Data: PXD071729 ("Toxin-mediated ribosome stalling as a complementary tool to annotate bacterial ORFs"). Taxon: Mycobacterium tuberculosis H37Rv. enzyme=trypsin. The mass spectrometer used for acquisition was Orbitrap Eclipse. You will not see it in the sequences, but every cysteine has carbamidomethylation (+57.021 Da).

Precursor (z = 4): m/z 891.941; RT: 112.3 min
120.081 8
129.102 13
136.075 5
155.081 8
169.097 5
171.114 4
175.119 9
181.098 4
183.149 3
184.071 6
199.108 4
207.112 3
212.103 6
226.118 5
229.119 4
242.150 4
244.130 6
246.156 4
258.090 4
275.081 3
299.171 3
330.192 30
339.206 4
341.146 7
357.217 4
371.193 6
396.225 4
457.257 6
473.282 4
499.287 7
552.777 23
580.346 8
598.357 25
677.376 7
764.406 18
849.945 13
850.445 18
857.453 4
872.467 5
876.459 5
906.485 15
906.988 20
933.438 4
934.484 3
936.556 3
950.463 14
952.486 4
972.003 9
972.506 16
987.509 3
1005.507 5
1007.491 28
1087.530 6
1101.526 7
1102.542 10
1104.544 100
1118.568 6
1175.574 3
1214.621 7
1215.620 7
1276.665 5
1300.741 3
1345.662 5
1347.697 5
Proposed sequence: AALDKVPALNPHQIDDLMMGCGLPGGESGFNIAR
Match probability: 90%
Elemental formula: C153H246N44O48S3; Calculated mass: 3563.7323 Da; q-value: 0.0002; Protein: Probable beta-ketoacyl CoA thiolase FadA3 (fadA3, O53422); Position in protein: 37-70; Protein's organism: Mycobacterium tuberculosis; Order not fixed by the main ion series: A1-D4, P7-D16, M19-L23, G26-E27, G29-F30, N31-I32
Peak annotations: 120.081 (F immonium) | 155.081 (internal PG) | 169.097 (internal PA) | 171.114 (internal GL) | 175.119 (y1) | 212.103 (internal NP) | 229.119 (internal LD) | 242.150 (internal QI) | 244.130 (internal DK) | 246.156 (y2) | 275.081 (internal GCG) | 299.171 (internal ALN) | 339.206 (b7-H2O^2+) | 341.146 (internal PGGE) | 371.193 (b4) | 396.225 (internal PALN) | 473.282 (y4) | 499.287 (b5) | 552.777 (y11^2+) | 580.346 (b6-H2O) | 598.357 (b6) | 677.376 (y6) | 764.406 (y7) | 849.945 (b16^2+) | 850.445 (b16^2+ iso1) | 906.485 (b17^2+) | 906.988 (b17^2+ iso1) | 933.438 (y9-NH3) | 950.463 (y9) | 972.003 (b18^2+) | 972.506 (b18^2+ iso1) | 1007.491 (y10) | 1104.544 (y11)